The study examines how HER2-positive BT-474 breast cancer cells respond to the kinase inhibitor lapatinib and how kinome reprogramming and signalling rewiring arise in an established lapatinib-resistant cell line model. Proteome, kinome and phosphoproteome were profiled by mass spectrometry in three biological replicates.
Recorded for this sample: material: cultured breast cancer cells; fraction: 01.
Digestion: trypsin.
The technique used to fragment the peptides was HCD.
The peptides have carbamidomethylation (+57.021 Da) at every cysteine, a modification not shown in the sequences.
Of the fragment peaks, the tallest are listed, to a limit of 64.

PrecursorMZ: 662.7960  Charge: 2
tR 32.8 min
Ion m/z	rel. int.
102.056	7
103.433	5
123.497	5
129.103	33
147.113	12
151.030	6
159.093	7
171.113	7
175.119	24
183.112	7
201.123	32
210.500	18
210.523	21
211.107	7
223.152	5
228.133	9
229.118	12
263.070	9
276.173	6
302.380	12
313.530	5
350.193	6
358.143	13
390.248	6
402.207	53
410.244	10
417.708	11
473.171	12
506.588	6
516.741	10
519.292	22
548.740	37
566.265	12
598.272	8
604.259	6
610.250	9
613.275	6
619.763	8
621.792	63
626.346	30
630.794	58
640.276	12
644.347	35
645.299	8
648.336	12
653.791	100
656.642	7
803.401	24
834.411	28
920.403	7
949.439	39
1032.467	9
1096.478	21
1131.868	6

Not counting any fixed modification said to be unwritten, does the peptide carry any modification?
Yes (oxidation on M3).

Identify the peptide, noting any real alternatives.
EVM[Oxidation]DWEERSK [99%]

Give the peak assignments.
147.113 y1 | 390.248 y3 | 519.292 y4 | 648.336 y5 | 834.411 y6 | 417.708 y6++ | 949.439 y7 | 1096.478 y8 | 548.740 y8++ | 598.272 y9++ | 229.118 b2 | 129.103 y1-H2O | 516.741 y8-CH4SO++ | 211.107 b2-H2O | 358.143 b3-H2O | 473.171 b4-H2O | 102.056 a1 | 201.123 a2 | 630.794 prec-CH4SO++ | 653.791 prec-H2O++ | 263.070 M[Oxidation]D internal | 159.093 imm(W)

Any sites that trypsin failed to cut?
1 skipped, after R8.